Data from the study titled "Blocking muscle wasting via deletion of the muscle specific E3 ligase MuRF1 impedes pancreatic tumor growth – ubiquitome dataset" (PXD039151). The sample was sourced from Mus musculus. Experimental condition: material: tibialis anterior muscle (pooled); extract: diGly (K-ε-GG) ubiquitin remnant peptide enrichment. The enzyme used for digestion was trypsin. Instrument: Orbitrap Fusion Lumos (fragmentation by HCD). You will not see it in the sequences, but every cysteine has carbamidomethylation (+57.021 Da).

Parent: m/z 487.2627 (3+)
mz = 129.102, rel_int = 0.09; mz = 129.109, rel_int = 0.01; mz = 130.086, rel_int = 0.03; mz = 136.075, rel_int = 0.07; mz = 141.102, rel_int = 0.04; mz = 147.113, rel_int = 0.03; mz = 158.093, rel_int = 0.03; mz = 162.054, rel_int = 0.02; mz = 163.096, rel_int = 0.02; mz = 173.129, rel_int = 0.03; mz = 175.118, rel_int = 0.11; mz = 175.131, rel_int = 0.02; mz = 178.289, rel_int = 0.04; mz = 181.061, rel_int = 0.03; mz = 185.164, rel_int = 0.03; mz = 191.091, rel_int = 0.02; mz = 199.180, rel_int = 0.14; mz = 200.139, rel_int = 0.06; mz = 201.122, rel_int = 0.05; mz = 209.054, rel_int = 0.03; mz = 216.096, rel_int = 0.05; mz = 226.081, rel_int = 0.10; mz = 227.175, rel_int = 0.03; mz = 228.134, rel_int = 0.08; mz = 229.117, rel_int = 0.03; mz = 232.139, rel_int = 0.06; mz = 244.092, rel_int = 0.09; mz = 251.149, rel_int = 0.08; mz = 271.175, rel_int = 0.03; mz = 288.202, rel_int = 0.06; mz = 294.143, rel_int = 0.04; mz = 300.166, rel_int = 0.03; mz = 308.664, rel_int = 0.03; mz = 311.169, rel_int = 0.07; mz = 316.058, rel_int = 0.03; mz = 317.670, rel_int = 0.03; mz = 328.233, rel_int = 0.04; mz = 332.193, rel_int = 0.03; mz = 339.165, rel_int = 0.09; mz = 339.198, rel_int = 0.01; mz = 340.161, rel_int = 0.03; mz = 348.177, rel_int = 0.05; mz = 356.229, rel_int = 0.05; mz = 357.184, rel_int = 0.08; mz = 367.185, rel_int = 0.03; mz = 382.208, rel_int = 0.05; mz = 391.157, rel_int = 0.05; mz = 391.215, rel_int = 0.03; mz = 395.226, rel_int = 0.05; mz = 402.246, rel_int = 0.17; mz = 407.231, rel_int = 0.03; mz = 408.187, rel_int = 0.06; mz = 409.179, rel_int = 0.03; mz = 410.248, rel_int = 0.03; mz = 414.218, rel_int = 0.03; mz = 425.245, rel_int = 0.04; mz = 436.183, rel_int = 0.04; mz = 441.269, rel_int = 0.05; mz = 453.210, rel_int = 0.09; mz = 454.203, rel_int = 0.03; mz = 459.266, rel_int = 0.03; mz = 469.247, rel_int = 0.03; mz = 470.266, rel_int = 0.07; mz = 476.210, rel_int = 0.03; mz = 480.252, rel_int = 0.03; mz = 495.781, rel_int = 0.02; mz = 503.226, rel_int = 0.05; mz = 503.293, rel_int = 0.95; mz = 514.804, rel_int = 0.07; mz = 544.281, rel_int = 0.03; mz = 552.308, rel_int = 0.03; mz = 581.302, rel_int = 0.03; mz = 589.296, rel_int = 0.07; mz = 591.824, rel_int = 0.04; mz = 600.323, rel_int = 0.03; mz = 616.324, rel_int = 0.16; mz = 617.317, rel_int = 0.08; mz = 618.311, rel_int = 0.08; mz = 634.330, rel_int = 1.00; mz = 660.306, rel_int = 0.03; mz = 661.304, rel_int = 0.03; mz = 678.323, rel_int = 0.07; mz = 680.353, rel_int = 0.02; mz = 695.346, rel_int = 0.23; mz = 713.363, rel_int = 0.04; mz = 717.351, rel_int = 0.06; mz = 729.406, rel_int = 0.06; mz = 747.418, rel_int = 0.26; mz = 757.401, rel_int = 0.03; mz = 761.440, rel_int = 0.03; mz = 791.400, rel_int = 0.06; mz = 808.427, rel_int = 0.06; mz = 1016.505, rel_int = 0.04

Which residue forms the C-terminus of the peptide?
R, that is, arginine.

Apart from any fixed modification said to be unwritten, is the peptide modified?
Yes - a diglycine remnant of ubiquitin on K5.

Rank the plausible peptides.
ENLNK[GG]LMTNLR - 99%

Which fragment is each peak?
{"y1-NH3": 158.09, "y1": 175.12, "int. NL-CO": 200.14, "a2": 216.10, "b2-H2O": 226.08, "int. NL": 228.13, "b2": 244.09, "y2-NH3": 271.18, "y2": 288.20, "y5-H2O^2": 308.66, "y5^2": 317.67, "int. K[GG]L-CO": 328.23, "b3-H2O": 339.17, "b5-H2O^2": 348.18, "int. K[GG]L": 356.23, "y3": 402.25, "b4-H2O": 453.21, "y4": 503.29, "y8^2": 552.31, "y9-NH3^2": 600.32, "y5-H2O": 616.32, "y5": 634.33, "b5-H2O": 695.35, "b5": 713.36, "y6-H2O": 729.41, "y6": 747.42, "b6-H2O": 808.43}

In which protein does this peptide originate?
Myosin-2 (Myh2, G3UW82), residues 660 to 670; it is shared, with other genes numbering 5.

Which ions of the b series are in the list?
b2 and b5.

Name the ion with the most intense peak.
That peak, m/z 634.330, is y5: the last 5 residues (MTNLR), charge 1+.